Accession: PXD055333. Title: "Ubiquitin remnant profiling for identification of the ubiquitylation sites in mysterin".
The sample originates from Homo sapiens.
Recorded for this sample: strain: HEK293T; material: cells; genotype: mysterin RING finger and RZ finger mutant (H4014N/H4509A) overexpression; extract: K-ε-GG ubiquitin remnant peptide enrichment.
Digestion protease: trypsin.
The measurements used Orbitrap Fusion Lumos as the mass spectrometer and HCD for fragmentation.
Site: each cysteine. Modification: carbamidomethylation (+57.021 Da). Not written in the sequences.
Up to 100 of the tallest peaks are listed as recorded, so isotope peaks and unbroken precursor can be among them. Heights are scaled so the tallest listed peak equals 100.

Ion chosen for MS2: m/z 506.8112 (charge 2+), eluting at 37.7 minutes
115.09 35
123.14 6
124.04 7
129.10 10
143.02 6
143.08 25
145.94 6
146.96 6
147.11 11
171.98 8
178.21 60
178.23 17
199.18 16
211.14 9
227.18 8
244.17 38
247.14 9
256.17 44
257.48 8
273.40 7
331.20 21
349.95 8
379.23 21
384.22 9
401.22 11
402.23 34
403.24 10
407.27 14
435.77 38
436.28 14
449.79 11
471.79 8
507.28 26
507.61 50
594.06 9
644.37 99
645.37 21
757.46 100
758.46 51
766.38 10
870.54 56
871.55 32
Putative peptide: AALLK(+114.04)ASPK 99%
Modified residues: a diglycine remnant of ubiquitin on K5 | Chemical formula: C45H81N13O13 | Precursor error: +0.2 ppm | Intensity explained: 68% | Backbone bonds with an ion: 7 of 8 | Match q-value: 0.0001 | Protein: Large ribosomal subunit protein eL14 (RPL14, P50914) | Stretches of unproven order: none
Labelled peaks: y(1) = 147.11 | y(2) = 244.17 | y(3) = 331.20 | y(4) = 402.23 | y(5) = 644.37 | y(6) = 757.46 | y(6)²⁺ = 379.23 | y(7) = 870.54 | y(7)²⁺ = 435.77 | b(2) = 143.08 | b(3) = 256.17 | y(1)-H2O = 129.10 | y(4)-H2O = 384.22 | a(2) = 115.09 | internal LL-CO = 199.18 | internal LL = 227.18 | internal K(+114.04)AS = 401.22 | y(4)+i = 403.24 | y(7)²⁺+i = 436.28 | y(5)+i = 645.37 | y(6)+i = 758.46